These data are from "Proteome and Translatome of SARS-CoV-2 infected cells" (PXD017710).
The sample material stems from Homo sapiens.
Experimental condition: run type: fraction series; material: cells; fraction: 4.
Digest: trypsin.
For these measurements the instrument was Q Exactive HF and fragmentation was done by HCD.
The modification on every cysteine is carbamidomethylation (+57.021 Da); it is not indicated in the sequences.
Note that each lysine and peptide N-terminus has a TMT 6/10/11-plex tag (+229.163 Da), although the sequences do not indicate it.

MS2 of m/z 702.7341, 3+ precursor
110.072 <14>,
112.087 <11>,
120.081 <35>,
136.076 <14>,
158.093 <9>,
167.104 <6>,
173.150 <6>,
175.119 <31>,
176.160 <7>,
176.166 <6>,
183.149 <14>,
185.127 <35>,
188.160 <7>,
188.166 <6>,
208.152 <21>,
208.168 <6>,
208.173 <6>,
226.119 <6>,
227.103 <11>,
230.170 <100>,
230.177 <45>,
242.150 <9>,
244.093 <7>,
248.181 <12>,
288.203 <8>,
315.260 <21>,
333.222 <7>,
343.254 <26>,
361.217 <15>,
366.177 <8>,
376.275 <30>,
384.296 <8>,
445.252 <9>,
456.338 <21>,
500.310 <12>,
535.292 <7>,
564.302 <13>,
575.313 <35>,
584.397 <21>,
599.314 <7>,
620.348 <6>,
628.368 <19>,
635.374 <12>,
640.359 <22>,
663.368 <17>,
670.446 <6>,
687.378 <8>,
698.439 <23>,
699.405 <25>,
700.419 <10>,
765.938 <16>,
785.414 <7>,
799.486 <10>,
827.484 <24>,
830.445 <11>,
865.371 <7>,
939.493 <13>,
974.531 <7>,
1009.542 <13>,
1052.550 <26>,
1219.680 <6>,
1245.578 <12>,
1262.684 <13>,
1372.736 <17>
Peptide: ILQNEPLPERLEVNGR
ID confidence: 99%
Close rivals: none close
PTMs: only the fixed ones
Chemical formula: C89[13C]4H157N26[15N]O28
Explained intensity: 39%
Protein: Double-stranded RNA-binding protein Staufen homolog 1 (STAU1, O95793)
Order taken from the database: P6-L7, P8-R10, L11-E12, V13-G15
What each peak is: {"112.087": "immonium R-17", "158.093": "y1-17", "175.119": "y1", "230.170": "intact tag", "315.260": "a1", "343.254": "b1", "445.252": "y4", "456.338": "b2", "535.292": "y9^2", "584.397": "b3", "640.359": "y11^2", "670.446": "a4", "687.378": "y6", "698.439": "b4", "799.486": "a5", "827.484": "b5", "1052.550": "y9-17", "1262.684": "y11-17"}